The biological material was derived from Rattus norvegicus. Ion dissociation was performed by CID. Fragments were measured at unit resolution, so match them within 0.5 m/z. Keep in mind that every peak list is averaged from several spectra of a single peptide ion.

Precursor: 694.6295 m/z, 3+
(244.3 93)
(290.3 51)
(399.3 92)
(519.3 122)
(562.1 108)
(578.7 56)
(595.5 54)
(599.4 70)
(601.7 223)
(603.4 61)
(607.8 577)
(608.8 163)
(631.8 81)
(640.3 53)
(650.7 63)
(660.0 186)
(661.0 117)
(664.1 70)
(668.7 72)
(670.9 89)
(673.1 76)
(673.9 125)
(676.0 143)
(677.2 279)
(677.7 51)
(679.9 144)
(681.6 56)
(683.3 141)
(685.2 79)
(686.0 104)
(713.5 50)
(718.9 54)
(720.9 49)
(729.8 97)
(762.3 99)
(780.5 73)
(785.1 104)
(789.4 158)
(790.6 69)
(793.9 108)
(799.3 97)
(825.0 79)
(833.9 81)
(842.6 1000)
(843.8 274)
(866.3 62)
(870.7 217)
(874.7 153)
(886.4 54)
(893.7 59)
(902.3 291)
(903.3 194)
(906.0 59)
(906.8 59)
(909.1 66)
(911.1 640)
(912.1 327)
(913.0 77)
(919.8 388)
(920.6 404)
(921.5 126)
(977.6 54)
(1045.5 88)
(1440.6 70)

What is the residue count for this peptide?
Residues: 17.

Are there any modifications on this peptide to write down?
Yes. Reportable: carbamidomethylation on C2, carbamidomethylation on C9 and carbamidomethylation on C14.

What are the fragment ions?
244.3 (y2), 640.3 (y5), 1045.5 (y9), 729.8 (y12 2+), 793.9 (y13 2+), 842.6 (y14 2+), 562.1 (y14 3+), 911.1 (y15 2+), 607.8 (y15 3+), 399.3 (b3), 762.3 (b6), 519.3 (b8 2+), 599.4 (b9 2+), 870.7 (b14 2+), 919.8 (b15 2+), 1440.6 (y12-NH3)

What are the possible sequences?
TC(cam)HPEHFQC(cam)TSGHC(cam)VPK
Confidence in the match: 99%

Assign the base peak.
m/z 842.6 represents y14 2+, namely the last 14 residues (PEHFQCTSGHCVPK), charge 2+.